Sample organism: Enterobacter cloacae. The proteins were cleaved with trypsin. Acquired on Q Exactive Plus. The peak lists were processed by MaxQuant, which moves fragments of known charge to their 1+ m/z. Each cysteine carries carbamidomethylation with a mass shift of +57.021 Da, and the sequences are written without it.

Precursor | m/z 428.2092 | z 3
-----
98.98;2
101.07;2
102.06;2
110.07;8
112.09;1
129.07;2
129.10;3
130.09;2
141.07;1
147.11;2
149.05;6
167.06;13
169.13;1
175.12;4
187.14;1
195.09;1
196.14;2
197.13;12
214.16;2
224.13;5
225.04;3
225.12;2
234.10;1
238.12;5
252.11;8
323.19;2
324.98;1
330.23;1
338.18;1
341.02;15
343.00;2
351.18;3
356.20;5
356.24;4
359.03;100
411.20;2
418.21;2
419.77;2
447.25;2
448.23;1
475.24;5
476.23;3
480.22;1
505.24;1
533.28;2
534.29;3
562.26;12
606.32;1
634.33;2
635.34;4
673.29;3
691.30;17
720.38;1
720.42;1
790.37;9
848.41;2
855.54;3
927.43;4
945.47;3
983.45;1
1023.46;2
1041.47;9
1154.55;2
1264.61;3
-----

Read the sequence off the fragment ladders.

For the precursor at m/z 428.2092 in charge state 3+, the neutral mass is 1281.606 Da.

y ladder, read from the C-terminal end, beginning with water plus a proton (19.018):
y1 175.12: +156.10 = R
y3 418.21: +243.09 = a gap that could be D + Q, or E + N, or G + W
y4 505.24: +87.03 = S
y5 562.26: +57.02 = G
y6 691.30: +129.04 = E
y7 790.37: +99.07 = V
y8 927.43: +137.06 = H
y? 1041.47: +114.04 = maybe N, or G + G
y? 1154.55: +113.08 = L/I
Beyond the last y ion, up to the whole peptide (MH+): 128.06 = Q

Together the steps give QL[gap 114.04]HVEGS[gap 243.09]R, with each open stretch written as its mass. Mass does not tell L from I, so L stands for either.

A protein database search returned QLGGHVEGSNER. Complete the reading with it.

GG accounts for the 114.04 gap (calc. 114.043).
NE accounts for the 243.09 gap (calc. 243.086).
Total: 1281.606 Da calculated, 1281.606 Da from the precursor.

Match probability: 0.99
Peaks accounted for: y1 = 175.12; y3 = 418.21; y4 = 505.24; y5 = 562.26; y6 = 691.30; y7 = 790.37; y8 = 927.43; y10 = 1041.47; y11 = 1154.55; y6-H2O = 673.29; y10-H2O = 1023.46; b2-NH3 = 225.12; b4-H2O = 338.18; b5-H2O = 475.24; b5-H2O++ = 238.12; a1 = 101.07; a2 = 214.16; int. GGH = 252.11; int. GGHV = 351.18; E immonium = 102.06; H immonium = 110.07; R-NH3 immonium = 112.09